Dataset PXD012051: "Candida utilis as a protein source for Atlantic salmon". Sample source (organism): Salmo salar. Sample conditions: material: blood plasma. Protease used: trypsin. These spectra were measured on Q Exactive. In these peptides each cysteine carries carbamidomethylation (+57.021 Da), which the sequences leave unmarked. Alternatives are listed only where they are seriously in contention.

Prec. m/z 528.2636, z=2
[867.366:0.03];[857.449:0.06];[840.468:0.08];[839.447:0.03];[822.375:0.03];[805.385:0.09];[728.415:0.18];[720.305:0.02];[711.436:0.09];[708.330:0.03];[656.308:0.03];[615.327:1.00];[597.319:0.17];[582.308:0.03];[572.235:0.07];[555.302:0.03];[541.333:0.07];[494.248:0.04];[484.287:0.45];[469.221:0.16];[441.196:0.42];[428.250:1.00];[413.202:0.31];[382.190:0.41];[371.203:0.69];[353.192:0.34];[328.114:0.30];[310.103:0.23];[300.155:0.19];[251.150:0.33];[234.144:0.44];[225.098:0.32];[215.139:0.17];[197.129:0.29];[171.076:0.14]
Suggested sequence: (pyro)-QSEIMLHSK [0.99]
Elemental formula: C45H74N12O15S | Mass error: +0.9 ppm | Explained intensity: 73% | Neutral mass: 1054.513 Da | Order not shown by the fragments: Q1-S2, S8-K9
Assignments: 615.327 = y5; 371.203 = y3; 484.287 = y4; 234.144 = y2; 441.196 = b4; 382.190 = int(MLH); 353.192 = y3-H2O; 251.150 = int(LH); 225.098 = int(HS); 413.202 = a4; 328.114 = b3; 310.103 = b3-H2O; 728.415 = y6; 597.319 = y5-H2O; 469.221 = int(MLHS); 171.076 = a2; 572.235 = b5; 857.449 = y7; 839.447 = y7-H2O; 822.375 = b7